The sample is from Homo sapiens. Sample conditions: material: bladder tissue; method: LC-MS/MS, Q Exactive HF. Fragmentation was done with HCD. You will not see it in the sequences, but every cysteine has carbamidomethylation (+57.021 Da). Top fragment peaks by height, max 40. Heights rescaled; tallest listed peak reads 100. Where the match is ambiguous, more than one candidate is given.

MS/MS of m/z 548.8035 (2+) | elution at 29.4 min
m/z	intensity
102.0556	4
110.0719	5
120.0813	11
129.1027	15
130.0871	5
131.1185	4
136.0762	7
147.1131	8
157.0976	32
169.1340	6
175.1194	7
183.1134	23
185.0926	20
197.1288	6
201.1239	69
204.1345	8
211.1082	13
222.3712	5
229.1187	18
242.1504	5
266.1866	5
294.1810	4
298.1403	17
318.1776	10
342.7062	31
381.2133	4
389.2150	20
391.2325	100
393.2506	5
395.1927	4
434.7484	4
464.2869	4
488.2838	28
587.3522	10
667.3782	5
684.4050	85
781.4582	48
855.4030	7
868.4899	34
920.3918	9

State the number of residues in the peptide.
Peptide length = 11 residues.

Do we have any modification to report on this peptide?
No modifications to list.

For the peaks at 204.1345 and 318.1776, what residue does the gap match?
Measured gap 114.0431 versus residue mass 114.0429: a match to asparagine (N).

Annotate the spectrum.
y1 = 147.1131; y2 = 204.1345; y3 = 318.1776; y4 = 389.2150; y5 = 488.2838; y6 = 587.3522; y6^2+ = 294.1810; y7 = 684.4050; y7^2+ = 342.7062; y8 = 781.4582; y8^2+ = 391.2325; y9 = 868.4899; y9^2+ = 434.7484; b2 = 229.1187; y1-18 = 129.1027; y1-17 = 130.0871; y7-17 = 667.3782; b2-18 = 211.1082; b3-18 = 298.1403; b4-18 = 395.1927; a1 = 102.0556; a2 = 201.1239; internal SP-28 = 157.0976; internal PV-28 = 169.1340; internal SP = 185.0926; internal PV = 197.1288; internal VSPP = 381.2133; internal PPVV = 393.2506; internal PPVVA = 464.2869

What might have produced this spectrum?
EVSPPVVANGK
Certainty: almost certain
Could also be: -

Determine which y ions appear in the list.
y1, y2, y3, y4, y5, y6, y7, y8 and y9.